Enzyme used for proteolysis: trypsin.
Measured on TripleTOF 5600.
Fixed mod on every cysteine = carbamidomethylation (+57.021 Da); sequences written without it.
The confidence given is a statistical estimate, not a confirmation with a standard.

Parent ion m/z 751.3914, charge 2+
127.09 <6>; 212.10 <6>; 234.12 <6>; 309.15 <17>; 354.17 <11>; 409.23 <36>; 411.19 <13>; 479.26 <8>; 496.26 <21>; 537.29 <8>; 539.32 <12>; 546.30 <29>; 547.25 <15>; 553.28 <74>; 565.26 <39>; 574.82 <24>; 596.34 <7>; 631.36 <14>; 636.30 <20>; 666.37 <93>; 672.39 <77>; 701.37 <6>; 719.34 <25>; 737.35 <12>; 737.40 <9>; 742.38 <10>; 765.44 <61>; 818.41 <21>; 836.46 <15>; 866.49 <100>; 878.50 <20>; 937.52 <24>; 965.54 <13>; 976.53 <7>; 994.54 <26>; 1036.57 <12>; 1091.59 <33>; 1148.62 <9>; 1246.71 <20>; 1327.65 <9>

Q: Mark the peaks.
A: 866.49 y8 | 666.37 y6 | 553.28 y5 | 765.44 y7 | 565.26 b6 | 409.23 y3 | 1091.59 y11 | 546.30 y11^2 | 994.54 y10 | 719.34 b8-H2O | 937.52 y9 | 574.82 y12^2 | 496.26 y4 | 818.41 b9-H2O | 636.30 b7 | 547.25 b6-H2O | 631.36 y13^2 | 411.19 b4 | 539.32 internal PGATVL | 737.35 b8 | 354.17 b3 | 742.38 precursor-H2O^2 | 1148.62 y12 | 1327.65 b14 | 537.29 y11-H2O^2 | 976.53 y10-H2O

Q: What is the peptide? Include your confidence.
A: (pyro)-QELGPGATVLGSPHR, probability 0.99

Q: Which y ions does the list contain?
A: y3, y4, y5, y6, y7, y8, y9, y10, y11, y12 and y13.

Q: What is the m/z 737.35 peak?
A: What appears at m/z 737.35 is b8, namely the first 8 residues (QELGPGAT), charge 1+.

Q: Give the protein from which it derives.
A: Actin-like protein 7B (A0A4X1SP70), residues 356 to 370; the same sequence is also encoded elsewhere (other genes: 1).